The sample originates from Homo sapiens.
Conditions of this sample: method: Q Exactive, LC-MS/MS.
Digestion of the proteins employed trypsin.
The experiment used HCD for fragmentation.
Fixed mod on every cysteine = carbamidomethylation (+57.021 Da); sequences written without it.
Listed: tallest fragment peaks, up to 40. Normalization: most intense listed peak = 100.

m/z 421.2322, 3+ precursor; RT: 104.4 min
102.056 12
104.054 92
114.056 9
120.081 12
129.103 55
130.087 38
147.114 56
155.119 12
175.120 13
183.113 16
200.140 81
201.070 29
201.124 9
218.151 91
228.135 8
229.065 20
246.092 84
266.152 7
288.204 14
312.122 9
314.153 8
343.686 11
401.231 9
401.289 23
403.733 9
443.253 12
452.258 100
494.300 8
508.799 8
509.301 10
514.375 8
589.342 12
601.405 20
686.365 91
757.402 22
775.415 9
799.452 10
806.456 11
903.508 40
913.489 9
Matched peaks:
452.258 → y8++
104.054 → Imm-M
686.365 → internal PFRIGN(+0.98)
218.151 → y2
246.092 → b2
200.140 → y2-H2O
147.114 → y1
129.103 → y1-H2O
903.508 → y8
130.087 → y1-NH3
229.065 → b2-NH3
120.081 → Imm-F
806.456 → y7
509.301 → y9++ iso1
403.733 → y7++
201.124 → y2-NH3
401.231 → internal PFR
508.799 → y9++
228.135 → internal NI
Proposed sequence: MNIPFRIGN(+0.98)AK
Confidence: 99%
Modified residues: deamidation on N9
Elemental formula: C56H92N16O15S
Theoretical neutral mass: 1260.6649 Da
Intensity explained: 75%
Cleavages seen: 5 of 10
Neutral mass: 1260.675 Da
Residues the ladder does not order: M1-N2, F5-N9